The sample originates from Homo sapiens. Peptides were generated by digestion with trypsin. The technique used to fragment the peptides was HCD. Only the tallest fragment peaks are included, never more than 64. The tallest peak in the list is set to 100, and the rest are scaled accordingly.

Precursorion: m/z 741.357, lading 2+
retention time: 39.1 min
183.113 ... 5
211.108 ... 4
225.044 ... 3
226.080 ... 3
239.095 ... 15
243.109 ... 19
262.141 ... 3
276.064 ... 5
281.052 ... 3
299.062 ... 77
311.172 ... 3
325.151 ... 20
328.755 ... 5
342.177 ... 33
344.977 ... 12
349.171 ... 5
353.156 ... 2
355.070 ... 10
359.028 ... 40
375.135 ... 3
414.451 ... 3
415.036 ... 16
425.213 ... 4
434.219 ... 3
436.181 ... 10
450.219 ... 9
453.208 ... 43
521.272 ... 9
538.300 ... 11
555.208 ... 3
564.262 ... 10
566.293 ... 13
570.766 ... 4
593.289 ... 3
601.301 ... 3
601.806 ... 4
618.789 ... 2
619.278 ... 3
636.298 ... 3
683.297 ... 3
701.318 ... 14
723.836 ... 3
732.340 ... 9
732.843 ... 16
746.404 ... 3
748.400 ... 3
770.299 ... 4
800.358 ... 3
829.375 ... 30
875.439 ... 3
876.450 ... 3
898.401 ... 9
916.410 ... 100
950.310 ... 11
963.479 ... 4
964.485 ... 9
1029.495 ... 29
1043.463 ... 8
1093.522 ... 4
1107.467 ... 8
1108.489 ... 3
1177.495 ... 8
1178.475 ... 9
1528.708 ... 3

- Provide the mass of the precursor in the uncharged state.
  The neutral mass is 1480.699 Da, from (m/z − 1.00728) × 2.

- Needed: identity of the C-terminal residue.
  Lysine, K.

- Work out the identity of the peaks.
  y(2) (262.14), y(3) (349.17), y(4) (450.22), y(5) (564.26), y(6) (701.32), y(8) (829.38), y(9) (916.41), y(10) (1029.50), y(12)++ (636.30), b(2) (211.11), b(3) (325.15), b(4) (453.21), b(5) (566.29), y(9)-H2O (898.40), y(11)-NH3++ (570.77), b(4)-NH3 (436.18), a(2) (183.11), a(4) (425.21), a(5) (538.30), precursor-H2O++ (732.34), precursor-NH3++ (732.84), internal NQ (243.11), internal VNQ (342.18), internal HNT (353.16)

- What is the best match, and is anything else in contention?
  [Gln->pyro-Glu]-QVNQISGAHNTSDK
Confidence: high, 99%

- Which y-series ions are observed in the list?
  y2, y3, y4, y5, y6, y8, y9, y10 and y12.

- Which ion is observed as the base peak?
  m/z: 916.410 | Ion: y(9) | Description: the last 9 residues (SGAHNTSDK), charge 1+